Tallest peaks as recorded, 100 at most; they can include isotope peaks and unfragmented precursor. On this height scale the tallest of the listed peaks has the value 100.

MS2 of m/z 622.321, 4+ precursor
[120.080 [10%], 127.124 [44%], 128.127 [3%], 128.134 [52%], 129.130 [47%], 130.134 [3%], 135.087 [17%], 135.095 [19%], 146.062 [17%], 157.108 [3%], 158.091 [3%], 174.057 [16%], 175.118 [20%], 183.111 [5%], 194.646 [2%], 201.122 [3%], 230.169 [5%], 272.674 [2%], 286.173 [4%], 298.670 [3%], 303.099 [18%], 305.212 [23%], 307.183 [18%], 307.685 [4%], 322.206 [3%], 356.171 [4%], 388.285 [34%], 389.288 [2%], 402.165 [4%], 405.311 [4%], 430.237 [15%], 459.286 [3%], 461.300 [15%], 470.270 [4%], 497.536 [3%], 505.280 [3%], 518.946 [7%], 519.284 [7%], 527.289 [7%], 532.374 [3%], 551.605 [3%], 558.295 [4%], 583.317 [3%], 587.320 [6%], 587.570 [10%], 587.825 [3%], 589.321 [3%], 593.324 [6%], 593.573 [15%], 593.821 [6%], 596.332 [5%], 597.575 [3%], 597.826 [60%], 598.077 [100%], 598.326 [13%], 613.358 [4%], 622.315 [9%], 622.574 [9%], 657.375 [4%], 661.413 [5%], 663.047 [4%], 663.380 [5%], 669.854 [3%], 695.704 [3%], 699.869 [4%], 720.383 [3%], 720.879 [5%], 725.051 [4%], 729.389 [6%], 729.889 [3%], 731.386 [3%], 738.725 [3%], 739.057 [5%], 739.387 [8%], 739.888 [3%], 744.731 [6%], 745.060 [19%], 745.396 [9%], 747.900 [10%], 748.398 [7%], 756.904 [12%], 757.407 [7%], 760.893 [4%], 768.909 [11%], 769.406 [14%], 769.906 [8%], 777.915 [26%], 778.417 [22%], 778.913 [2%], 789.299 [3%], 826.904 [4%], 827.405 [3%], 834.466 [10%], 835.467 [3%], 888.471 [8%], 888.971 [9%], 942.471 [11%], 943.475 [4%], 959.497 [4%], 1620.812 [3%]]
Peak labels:
127.12 → tag reporter
128.13 → tag reporter
128.13 → tag reporter
129.13 → tag reporter
130.13 → tag reporter
146.06 → a1
157.11 → y1-H2O
158.09 → y1-NH3
174.06 → b1
175.12 → y1
272.67 → y4(2+)
303.10 → b2
305.21 → whole tag
307.18 → y5-H3PO4(2+)
307.69 → y5-H3PO4(2+) M+1
356.17 → y5(2+)
402.17 → b3
551.61 → y14(3+)
583.32 → b8-NH3(2+)
597.83 → precursor-H3PO4(4+)
598.08 → precursor-H3PO4(4+) M+1
598.33 → precursor-H3PO4(4+) M+2
613.36 → y5-H3PO4
661.41 → internal EVK[TMTpro]
695.70 → y15(3+)
729.39 → y13-H3PO4(2+)
729.89 → y13-H3PO4(2+) M+1
777.92 → y14-H3PO4(2+)
778.42 → y14-H3PO4(2+) M+1
778.91 → y14-H3PO4(2+) M+2
826.90 → y14(2+)
827.41 → y14(2+) M+1
834.47 → b4
835.47 → b4 M+1
888.47 → b13(2+)
888.97 → b13(2+) M+1
Peptide call: [Acetyl]-MEVK[TMTpro]PPPGRPQPDS[Phospho]GRRR (prob. 0.99)
Modified residues: acetylation on the N-terminus, a TMTpro tag on K4 and phosphorylation on S14
Calculated mass: 2485.2698 Da
Matched intensity: 56%
Cleavages seen: 7 of 17
Measured neutral mass: 2485.255 Da

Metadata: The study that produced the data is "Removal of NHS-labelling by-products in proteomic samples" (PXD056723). Species listed for the study: Homo sapiens and Bos taurus. Conditions of this sample: strain: Expi293; material: cell line tryptic peptides; treatment: pooled quench conditions; extract: phosphopeptide enriched (Zr IMAC); pooled channels: Tris, hydroxylamine, methylamine quench. The digesting enzyme was trypsin. The fragmentation method was HCD, and the measurements were made on Orbitrap Ascend.